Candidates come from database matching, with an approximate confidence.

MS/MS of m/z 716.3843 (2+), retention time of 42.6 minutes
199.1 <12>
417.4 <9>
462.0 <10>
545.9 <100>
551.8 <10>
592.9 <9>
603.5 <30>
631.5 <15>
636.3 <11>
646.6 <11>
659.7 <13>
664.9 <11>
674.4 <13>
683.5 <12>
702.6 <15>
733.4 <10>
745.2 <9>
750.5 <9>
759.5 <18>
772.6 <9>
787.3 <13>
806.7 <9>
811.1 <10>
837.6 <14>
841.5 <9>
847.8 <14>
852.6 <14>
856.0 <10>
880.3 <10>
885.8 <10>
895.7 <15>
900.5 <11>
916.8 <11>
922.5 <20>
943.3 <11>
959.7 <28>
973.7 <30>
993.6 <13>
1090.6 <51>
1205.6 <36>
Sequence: ILDPAYQVDKGGR
ID confidence: 0.99
Modified residues: none | Chemical formula: C63H102N18O20 | Calculated mass: 1430.7518 Da | Intensity explained: 48% | Cleavages seen: 8 of 12 | Protein match: Myosin-binding protein C, slow-type isoform X1 (MYBPC1, A0A6J0U5T7) | Protein's organism: Pogona vitticeps | Stretches of unproven order: K10-R13
Interpreted peaks: 417.4 y4+, 631.5 y6+, 759.5 y7+, 922.5 y8+, 462.0 y8++, 993.6 y9+, 1090.6 y10+, 545.9 y10++, 1205.6 y11+, 603.5 y11++, 900.5 b8+, 199.1 a2+

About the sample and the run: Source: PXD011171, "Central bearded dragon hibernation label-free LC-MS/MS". This one is from Pogona vitticeps. The study profiles transcriptome and proteome changes across the hibernation season in a reptile, the central bearded dragon. Brain, heart and skeletal muscle were taken from three male animals per time point; proteomics compared late hibernation with 2 months post-arousal using label-free quantification. Digestion protease: trypsin. Instrument: Orbitrap Fusion Lumos. The fragment scans are low resolution (about ±0.5 m/z).